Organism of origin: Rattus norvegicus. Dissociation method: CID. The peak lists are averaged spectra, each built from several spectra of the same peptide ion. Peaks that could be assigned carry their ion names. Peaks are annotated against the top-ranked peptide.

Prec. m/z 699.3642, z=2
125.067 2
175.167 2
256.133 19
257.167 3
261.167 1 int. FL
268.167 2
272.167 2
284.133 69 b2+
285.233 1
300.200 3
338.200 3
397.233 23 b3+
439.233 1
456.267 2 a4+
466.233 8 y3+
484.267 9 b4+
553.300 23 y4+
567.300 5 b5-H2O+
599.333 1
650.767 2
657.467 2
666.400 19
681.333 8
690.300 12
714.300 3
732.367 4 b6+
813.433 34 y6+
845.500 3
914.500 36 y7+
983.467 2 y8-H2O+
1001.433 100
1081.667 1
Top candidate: PWLSTFLSQYR
P(correct): 99%
Modified residues: none | Matched intensity: 53% | Protein: Peroxisomal bifunctional enzyme (Ehhadh, P07896) | Position in protein: 593-603 | Species: Rattus norvegicus